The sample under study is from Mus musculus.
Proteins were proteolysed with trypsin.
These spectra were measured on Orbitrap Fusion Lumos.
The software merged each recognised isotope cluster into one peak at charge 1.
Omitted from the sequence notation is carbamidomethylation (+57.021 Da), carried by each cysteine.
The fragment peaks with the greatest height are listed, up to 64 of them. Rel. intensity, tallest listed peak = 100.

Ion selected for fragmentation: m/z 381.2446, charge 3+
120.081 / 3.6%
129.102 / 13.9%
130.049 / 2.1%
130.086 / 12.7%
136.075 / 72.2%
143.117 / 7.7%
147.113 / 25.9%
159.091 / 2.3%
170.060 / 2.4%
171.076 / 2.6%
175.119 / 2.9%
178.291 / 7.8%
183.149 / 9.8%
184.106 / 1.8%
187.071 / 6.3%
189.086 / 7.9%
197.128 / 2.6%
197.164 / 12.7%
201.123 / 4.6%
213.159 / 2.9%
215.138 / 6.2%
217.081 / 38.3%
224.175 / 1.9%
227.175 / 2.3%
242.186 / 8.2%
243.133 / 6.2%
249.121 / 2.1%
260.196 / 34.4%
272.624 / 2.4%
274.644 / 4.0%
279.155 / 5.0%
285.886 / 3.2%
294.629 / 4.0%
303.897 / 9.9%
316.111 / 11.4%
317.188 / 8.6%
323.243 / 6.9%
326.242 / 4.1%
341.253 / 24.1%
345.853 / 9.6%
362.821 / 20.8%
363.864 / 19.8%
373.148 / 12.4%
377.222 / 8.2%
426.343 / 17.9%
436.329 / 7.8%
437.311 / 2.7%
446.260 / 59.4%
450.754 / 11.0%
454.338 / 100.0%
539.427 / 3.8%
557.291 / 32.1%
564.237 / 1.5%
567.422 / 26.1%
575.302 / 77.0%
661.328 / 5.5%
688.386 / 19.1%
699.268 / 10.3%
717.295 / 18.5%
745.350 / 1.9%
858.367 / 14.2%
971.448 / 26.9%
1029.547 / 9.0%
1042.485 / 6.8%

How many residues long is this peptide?
Residues: 10.

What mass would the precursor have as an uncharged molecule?
1140.712 Da, from (m/z − 1.00728) × 3.

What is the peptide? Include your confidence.
KLVILEGELK (confidence 0.99)

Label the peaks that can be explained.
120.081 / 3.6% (none)
129.102 / 13.9% (y1-H2O)
130.049 / 2.1% (none)
130.086 / 12.7% (y1-NH3)
136.075 / 72.2% (none)
143.117 / 7.7% (none)
147.113 / 25.9% (y1)
159.091 / 2.3% (none)
170.060 / 2.4% (none)
171.076 / 2.6% (none)
175.119 / 2.9% (none)
178.291 / 7.8% (none)
183.149 / 9.8% (none)
184.106 / 1.8% (none)
187.071 / 6.3% (internal-EG)
189.086 / 7.9% (none)
197.128 / 2.6% (none)
197.164 / 12.7% (none)
201.123 / 4.6% (none)
213.159 / 2.9% (internal-LV)
215.138 / 6.2% (internal-LE-CO)
217.081 / 38.3% (none)
224.175 / 1.9% (b2-H2O)
227.175 / 2.3% (internal-IL)
242.186 / 8.2% (b2)
243.133 / 6.2% (internal-LE)
249.121 / 2.1% (none)
260.196 / 34.4% (y2)
272.624 / 2.4% (none)
274.644 / 4.0% (none)
279.155 / 5.0% (none)
285.886 / 3.2% (none)
294.629 / 4.0% (none)
303.897 / 9.9% (none)
316.111 / 11.4% (internal-EGE)
317.188 / 8.6% (none)
323.243 / 6.9% (b3-H2O)
326.242 / 4.1% (internal-LVI)
341.253 / 24.1% (b3)
345.853 / 9.6% (none)
362.821 / 20.8% (none)
363.864 / 19.8% (none)
373.148 / 12.4% (none)
377.222 / 8.2% (none)
426.343 / 17.9% (a4)
436.329 / 7.8% (b4-H2O)
437.311 / 2.7% (b4-NH3)
446.260 / 59.4% (y4)
450.754 / 11.0% (none)
454.338 / 100.0% (b4)
539.427 / 3.8% (a5)
557.291 / 32.1% (y5-H2O)
564.237 / 1.5% (none)
567.422 / 26.1% (b5)
575.302 / 77.0% (y5)
661.328 / 5.5% (none)
688.386 / 19.1% (y6)
699.268 / 10.3% (none)
717.295 / 18.5% (none)
745.350 / 1.9% (none)
858.367 / 14.2% (none)
971.448 / 26.9% (none)
1029.547 / 9.0% (none)
1042.485 / 6.8% (none)